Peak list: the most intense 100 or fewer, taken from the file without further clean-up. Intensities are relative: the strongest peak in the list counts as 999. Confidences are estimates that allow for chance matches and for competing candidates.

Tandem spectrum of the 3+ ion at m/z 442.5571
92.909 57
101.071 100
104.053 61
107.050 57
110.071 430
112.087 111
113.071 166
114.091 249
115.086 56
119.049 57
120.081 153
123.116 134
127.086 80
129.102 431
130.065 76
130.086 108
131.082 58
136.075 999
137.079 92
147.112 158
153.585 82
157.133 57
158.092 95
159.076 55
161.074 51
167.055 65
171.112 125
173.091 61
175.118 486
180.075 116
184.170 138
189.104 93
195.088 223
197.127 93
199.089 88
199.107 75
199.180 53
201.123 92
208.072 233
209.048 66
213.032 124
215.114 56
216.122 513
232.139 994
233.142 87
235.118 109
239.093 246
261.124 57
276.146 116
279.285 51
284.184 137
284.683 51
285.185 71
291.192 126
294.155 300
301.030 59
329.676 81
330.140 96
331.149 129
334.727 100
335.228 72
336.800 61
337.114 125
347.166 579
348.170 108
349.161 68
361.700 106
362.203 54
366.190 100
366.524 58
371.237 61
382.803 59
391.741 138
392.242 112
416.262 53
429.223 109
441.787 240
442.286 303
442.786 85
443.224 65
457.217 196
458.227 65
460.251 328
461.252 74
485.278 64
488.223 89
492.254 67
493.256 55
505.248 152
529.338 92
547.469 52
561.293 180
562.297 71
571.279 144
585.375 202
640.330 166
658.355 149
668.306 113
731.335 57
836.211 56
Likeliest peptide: NPHGVYPTLN[+0.9840]GR (99%)
Modifications: deamidation on N10
Calculated mass: 1324.6524 Da
Precursor mass error: -2.2 ppm
Matched intensity: 43%
Backbone bonds with an ion: 8 of 11
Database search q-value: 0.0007
Protein: YhdP central domain-containing protein (NITMOv2_3250, A0A0K2GFA7)
Organism: Nitrospira moscoviensis
Stretches of unproven order: N1-H3, G4-V5
Ions assigned: [(175.118, "y1"), (232.139, "y2"), (347.166, "y3"), (460.251, "y4"), (561.293, "y5"), (658.355, "y6"), (329.676, "y6++"), (349.161, "b3"), (505.248, "b5"), (668.306, "b6"), (158.092, "y1-NH3"), (215.114, "y2-NH3"), (330.140, "y3-NH3"), (640.330, "y6-H2O"), (331.149, "b3-H2O"), (488.223, "b5-NH3"), (294.155, "int(HGV)"), (457.217, "int(HGVY)"), (110.071, "imm. H"), (112.087, "imm. R-NH3"), (136.075, "imm. Y"), (137.079, "imm. Y isotope"), (233.142, "y2 isotope"), (348.170, "y3 isotope"), (461.252, "y4 isotope"), (562.297, "y5 isotope")]

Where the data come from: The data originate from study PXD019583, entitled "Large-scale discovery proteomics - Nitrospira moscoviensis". The sample was prepared from Nitrospira moscoviensis. Conditions of this sample: run type: fraction series; strain: M-1; genome: NZ_CP011801.1; material: cells; medium: NOB mineral salts medium with nitrite; setting: membrane bioreactor, steady state; extract: soluble protein fraction, high pH reversed-phase fractionated; fraction: high pH fraction 3. Peptides were generated by digestion with trypsin. MS/MS acquired on Q Exactive.